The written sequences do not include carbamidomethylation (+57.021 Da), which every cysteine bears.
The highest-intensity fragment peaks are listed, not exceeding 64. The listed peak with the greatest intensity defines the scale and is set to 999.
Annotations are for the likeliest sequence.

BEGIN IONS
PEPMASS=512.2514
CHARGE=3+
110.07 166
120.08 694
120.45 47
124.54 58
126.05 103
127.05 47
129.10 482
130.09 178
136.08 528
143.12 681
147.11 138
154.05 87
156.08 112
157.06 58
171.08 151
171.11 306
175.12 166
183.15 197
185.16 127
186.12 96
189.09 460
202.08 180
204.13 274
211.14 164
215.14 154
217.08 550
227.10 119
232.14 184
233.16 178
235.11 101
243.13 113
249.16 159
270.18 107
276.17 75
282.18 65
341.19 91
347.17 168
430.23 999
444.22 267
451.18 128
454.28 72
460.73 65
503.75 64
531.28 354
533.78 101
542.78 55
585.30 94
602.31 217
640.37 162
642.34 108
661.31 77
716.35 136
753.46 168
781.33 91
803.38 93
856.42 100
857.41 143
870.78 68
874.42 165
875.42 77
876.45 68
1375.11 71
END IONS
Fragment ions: y1 at 147.11 | y2 at 204.13 | y4 at 430.23 | y5 at 531.28 | y6 at 602.31 | y7 at 716.35 | y8 at 803.38 | y9 at 874.42 | y11++ at 542.78 | b2 at 217.08 | b4 at 451.18 | b6 at 661.31 | y1-H2O at 129.10 | y1-NH3 at 130.09 | y2-H2O at 186.12 | y9-H2O at 856.42 | y11-H2O++ at 533.78 | a2 at 189.09 | int. PL-CO at 183.15 | int. SN at 202.08 | int. PL at 211.14 | int. PE at 227.10 | int. FS at 235.11 | int. PLA at 282.18 | imm(F) at 120.08
Best candidate: SEFSPLASNATPEGK 99%
Molecular formula: C66H103N17O25 | Monoisotopic mass: 1533.7311 Da | Intensity explained: 53% | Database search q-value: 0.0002 | Observed mass: 1533.732 Da | Residues whose order the peaks leave open: S1-E2, F3-S4, P5-L6, P12-E13

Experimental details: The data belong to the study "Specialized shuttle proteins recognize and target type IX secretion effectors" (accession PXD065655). Source organism: Flavobacterium johnsoniae. The sample: strain: CJ1827 (streptomycin-resistant derivative of ATCC 17061); material: cell lysate; medium: Casitone Yeast Extract (CYE); extract: anti-GFP co-immunoprecipitation after DSSO cross-linking. Enzymatic digestion was performed using trypsin. Mass spectrometer: Q Exactive Plus. Fragment peaks have been charge-reduced to 1+ wherever their charge could be determined.